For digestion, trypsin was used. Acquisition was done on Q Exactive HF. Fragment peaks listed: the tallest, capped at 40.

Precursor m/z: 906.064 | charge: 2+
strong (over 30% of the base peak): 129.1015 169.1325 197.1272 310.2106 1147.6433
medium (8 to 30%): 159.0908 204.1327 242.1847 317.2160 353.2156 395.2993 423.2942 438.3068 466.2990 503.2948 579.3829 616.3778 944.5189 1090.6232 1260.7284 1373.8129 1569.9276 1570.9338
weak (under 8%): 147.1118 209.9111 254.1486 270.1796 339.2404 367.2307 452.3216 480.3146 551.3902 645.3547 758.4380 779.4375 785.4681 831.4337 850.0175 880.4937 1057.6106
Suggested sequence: IKPVLLGPLTYLWLGK - 0.99
Mods: none
Calculated monoisotopic mass: 1810.1121 Da
Share of listed intensity explained: 68%
Backbone bonds with an ion: 13 of 15
Measured neutral mass: 1810.113 Da
Stretches of unproven order: I1-K2, P8-L9
Fragment ions: 129.1015 y1-H2O; 310.2106 internal-PVL; 1147.6433 y10; 1090.6232 y9; 1260.7284 y11; 503.2948 y4; 204.1327 y2; 1373.8129 y12; 423.2942 internal-PVLL; 1570.9338 y14 M+1; 1569.9276 y14; 317.2160 y3; 159.0908 imm W; 242.1847 b2; 616.3778 y5; 438.3068 b4; 480.3146 internal-PVLLG; 880.4937 y7; 785.4681 y14(2+); 551.3902 b5; 779.4375 y6; 339.2404 b3; 147.1118 y1